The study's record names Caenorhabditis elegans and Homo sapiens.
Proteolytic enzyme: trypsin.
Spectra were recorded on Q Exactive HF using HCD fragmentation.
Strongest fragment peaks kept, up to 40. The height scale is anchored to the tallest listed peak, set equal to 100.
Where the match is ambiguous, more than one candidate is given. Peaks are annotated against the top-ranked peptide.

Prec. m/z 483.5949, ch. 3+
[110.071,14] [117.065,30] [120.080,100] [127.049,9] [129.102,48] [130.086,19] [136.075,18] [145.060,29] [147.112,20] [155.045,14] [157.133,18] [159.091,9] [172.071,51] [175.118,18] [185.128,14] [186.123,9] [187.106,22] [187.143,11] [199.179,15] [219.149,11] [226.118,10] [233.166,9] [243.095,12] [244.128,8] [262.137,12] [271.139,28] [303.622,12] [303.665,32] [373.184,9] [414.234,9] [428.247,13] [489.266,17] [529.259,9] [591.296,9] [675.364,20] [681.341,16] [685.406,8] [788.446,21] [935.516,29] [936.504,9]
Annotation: 117.065 is a2; 120.080 is immonium F; 127.049 is b2-H2O; 129.102 is y1-H2O; 130.086 is y1-NH3; 145.060 is b2; 147.112 is y1; 172.071 is internal GN; 226.118 is b3-H2O; 244.128 is b3; 262.137 is y2; 271.139 is internal VGN; 414.234 is internal IK[Carboxymethyl]N; 489.266 is y4; 529.259 is internal K[Carboxymethyl]NLD; 675.364 is y5; 788.446 is y6; 935.516 is y7
Hits:
1) SGVGNVFIK[Carboxymethyl]NLDK: likely
Precursor neutral mass: 1447.763 Da